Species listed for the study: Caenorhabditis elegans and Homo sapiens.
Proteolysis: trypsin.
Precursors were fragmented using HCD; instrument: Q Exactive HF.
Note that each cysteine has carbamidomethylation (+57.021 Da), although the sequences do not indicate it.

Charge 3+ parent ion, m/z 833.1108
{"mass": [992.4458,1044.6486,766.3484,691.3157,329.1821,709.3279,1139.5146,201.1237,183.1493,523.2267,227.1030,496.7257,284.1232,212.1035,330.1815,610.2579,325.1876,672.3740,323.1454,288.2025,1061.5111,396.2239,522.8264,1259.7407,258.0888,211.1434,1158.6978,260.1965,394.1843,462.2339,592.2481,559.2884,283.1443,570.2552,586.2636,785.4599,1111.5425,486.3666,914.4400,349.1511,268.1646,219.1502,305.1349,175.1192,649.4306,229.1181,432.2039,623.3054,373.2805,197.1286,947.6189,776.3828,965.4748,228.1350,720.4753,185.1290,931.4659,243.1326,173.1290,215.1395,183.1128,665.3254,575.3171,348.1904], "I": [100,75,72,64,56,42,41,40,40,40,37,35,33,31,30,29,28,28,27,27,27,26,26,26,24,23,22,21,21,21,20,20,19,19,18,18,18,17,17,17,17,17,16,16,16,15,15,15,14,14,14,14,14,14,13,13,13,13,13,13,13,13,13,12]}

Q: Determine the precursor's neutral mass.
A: 2496.311 Da, obtained as 3 × (m/z − 1.00728).

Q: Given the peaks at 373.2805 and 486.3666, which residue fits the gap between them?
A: The gap is 113.0861, which matches leucine or isoleucine (L/I), residue mass 113.0841.

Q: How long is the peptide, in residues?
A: A total of 23 residues.

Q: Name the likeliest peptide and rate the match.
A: NAHAESVGPEFVTNPINAYLLIK (prob. 99%)

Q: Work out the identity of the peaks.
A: [(992.45, "b(10)"), (1044.65, "y(9)"), (766.35, "b(8)"), (691.32, "b(7)-H2O"), (709.33, "b(7)"), (1139.51, "b(11)"), (201.12, "int(VT)"), (183.15, "int(PI-CO)"), (523.23, "b(5)"), (227.10, "int(PE)"), (496.73, "b(10)++"), (284.12, "int(GPE)"), (212.10, "int(NP)"), (330.18, "int(FVT-H2O)"), (610.26, "b(6)"), (325.19, "int(NPI)"), (672.37, "int(PINAYL)"), (323.15, "b(3)"), (396.22, "int(PINA)"), (522.83, "y(9)++"), (1259.74, "y(11)"), (211.14, "int(PI)"), (1158.70, "y(10)"), (260.20, "y(2)"), (394.18, "b(4)"), (462.23, "int(FVTN)"), (592.25, "b(6)-H2O"), (559.29, "int(PINAY)"), (570.26, "b(11)++"), (486.37, "y(4)"), (349.15, "int(NAY)"), (305.13, "b(3)-H2O"), (649.43, "y(5)"), (432.20, "b(9)++"), (373.28, "y(3)"), (228.14, "int(IN)"), (720.48, "y(6)"), (173.13, "int(VT-CO)"), (183.11, "int(VT-H2O)"), (348.19, "int(FVT)")]

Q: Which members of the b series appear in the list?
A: b3, b4, b5, b6, b7, b8, b9, b10 and b11.

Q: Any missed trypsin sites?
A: Missed cleavages: none.